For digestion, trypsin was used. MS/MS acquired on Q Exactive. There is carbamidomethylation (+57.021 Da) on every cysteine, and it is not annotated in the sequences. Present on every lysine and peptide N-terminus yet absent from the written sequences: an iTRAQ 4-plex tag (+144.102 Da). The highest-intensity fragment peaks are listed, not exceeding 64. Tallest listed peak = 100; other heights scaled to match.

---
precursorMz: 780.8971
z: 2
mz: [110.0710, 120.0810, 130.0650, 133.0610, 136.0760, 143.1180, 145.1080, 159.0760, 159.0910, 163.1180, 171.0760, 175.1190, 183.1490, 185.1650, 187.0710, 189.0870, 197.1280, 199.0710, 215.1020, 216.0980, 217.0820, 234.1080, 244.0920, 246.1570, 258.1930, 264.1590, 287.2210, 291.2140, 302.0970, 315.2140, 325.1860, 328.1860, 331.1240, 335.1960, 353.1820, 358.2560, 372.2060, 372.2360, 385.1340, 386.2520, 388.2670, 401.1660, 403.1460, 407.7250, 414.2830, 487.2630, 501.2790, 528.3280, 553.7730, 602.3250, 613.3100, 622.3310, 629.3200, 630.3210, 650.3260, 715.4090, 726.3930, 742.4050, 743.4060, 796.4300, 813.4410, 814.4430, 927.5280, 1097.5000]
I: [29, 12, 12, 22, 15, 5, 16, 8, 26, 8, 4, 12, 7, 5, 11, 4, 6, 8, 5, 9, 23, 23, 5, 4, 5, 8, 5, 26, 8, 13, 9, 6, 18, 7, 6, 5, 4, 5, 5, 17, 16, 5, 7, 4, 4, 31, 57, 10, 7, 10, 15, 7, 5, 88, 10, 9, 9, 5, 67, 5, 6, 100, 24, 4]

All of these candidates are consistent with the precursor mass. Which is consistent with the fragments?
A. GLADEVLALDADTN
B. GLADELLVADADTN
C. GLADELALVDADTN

The answer is GLADELALVDADTN, option C.

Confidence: very strong, 99%
Assignments: 133.0610 = y1, 234.1080 = y2, 315.2140 = b2, 386.2520 = b3, 501.2790 = b4, 630.3210 = b5, 743.4060 = b6, 814.4430 = b7, 927.5280 = b8, 216.0980 = y2-H2O, 217.0820 = y2-NH3, 331.1240 = y3-H2O, 403.1460 = y4-NH3, 796.4300 = b7-H2O, 287.2210 = a2, 358.2560 = a3, 602.3250 = a5, 715.4090 = a6, 159.0760 = internal AD-CO, 187.0710 = internal AD, 215.1020 = internal VD, 302.0970 = internal DAD, 328.1860 = internal LVD, 401.1660 = internal VDAD, 145.1080 = intact tag